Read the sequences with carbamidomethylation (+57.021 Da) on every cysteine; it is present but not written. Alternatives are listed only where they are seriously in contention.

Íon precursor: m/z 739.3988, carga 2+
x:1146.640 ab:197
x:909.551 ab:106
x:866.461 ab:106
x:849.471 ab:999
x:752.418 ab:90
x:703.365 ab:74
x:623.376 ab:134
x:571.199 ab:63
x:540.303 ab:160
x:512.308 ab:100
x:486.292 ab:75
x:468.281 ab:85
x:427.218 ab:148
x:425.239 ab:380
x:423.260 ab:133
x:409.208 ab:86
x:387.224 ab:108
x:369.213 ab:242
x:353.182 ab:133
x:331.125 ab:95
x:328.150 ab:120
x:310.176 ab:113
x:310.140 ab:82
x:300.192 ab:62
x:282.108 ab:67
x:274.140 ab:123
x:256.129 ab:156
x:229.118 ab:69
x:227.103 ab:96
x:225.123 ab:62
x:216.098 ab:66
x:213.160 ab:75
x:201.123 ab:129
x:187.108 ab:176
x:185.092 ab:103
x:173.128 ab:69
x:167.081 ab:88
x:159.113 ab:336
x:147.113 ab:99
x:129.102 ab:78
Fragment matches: y1-H2O 129.10, y1 147.11, b2-H2O 225.12, b3-H2O 353.18, y8 866.46
Leading candidate: ELQLQGFVDTVTK
Confidence: 0.60
Next best: nothing close
Observed mass: 1476.783 Da

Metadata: The sample comes from Homo sapiens. Conditions of this sample: material: oocyte (single cell); time: metaphase II; treatment: in vivo maturation. Peptides were generated by digestion with trypsin. Spectra were recorded on Q Exactive HF using HCD fragmentation.